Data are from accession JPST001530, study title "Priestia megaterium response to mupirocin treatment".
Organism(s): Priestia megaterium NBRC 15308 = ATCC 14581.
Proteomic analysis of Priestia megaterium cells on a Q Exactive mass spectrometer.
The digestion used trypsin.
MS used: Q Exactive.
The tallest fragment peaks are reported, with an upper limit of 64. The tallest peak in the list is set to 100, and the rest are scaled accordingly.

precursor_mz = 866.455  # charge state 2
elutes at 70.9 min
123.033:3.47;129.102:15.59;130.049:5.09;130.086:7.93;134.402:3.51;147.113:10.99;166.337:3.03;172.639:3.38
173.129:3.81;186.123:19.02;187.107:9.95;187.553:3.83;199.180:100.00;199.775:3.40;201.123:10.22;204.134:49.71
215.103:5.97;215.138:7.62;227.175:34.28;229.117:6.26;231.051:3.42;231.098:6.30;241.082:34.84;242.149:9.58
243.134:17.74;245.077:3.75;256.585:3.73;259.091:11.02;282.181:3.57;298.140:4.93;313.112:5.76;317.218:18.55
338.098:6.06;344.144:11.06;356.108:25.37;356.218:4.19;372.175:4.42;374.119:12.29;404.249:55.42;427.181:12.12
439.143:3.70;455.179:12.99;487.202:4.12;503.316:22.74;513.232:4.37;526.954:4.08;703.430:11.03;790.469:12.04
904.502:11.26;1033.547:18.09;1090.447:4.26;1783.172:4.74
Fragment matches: y1-18 at 129.102; y1-17 at 130.086; y1 at 147.113; SI-28 internal at 173.129; y2-18 at 186.123; y2-17 at 187.107; a2 at 199.180; SI internal at 201.123; y2 at 204.134; DV internal at 215.103; IE-28 internal at 215.138; b2 at 227.175; VE internal at 229.117; EE-28 internal at 231.098; EE-18 internal at 241.082; IE internal at 243.134; ED internal at 245.077; EE internal at 259.091; y3 at 317.218; EDV internal at 344.144; EED-18 internal at 356.108; b3 at 356.218; IEE internal at 372.175; EED internal at 374.119; y4 at 404.249; IEED internal at 487.202; y5 at 503.316; y7 at 703.430; y8 at 790.469; y9 at 904.502; y10 at 1033.547
Peptide candidates:
1. IIEEDVENSSIVSLGK [near certain, 99%]
Modifications: none | Intensity explained: 84% | Bonds covered: 11 of 15 | Organism: Priestia megaterium | Precursor neutral mass: 1730.895 Da | Order not fixed by the main ion series: E4-V6, S10-I11